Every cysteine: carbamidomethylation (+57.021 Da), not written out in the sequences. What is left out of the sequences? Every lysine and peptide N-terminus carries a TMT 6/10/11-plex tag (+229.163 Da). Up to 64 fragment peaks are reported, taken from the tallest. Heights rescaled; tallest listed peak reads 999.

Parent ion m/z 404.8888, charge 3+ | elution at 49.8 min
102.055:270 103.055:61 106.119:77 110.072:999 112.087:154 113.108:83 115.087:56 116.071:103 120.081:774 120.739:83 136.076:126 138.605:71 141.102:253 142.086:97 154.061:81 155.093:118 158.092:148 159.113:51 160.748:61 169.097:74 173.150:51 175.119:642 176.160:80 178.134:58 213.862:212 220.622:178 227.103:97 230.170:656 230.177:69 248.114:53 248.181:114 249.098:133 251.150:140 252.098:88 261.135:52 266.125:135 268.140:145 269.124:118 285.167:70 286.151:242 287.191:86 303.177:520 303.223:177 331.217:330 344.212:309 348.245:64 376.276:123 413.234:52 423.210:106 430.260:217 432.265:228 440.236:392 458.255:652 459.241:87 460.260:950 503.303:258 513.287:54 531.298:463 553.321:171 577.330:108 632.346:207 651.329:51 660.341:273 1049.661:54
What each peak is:
102.055  Imm-E
110.072  Imm-H
112.087  Imm-R-NH3
158.092  y1-NH3
175.119  y1
220.622  y3++
230.170  cleaved tag
251.150  int. LH
266.125  int. HQ
285.167  y2-H2O
286.151  y2-NH3
303.177  y2
303.223  a1
331.217  b1
423.210  y3-NH3
432.265  a2
440.236  y3
460.260  b2
503.303  a3
513.287  b3-H2O
531.298  b3
553.321  y4
632.346  a4
660.341  b4
Peptide matches:
1. TEAELHQR (almost certain)
Monoisotopic mass: 1211.6461 Da | Backbone bonds with an ion: 7 of 7 | Observed mass: 1211.645 Da | Residues the ladder does not order: none

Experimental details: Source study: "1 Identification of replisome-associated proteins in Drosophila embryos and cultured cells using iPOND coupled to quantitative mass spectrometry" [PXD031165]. The sample analysed here came from Drosophila melanogaster. Conditions of this sample: material: whole embryos; time: 3-5 h after egg laying (post-MZT); extract: iPOND streptavidin pull-down of EdU-labelled nascent chromatin; multiplexed conditions: EdU pulse and thymidine chase replicates. The proteins had been digested by trypsin. Precursor fragmentation: HCD.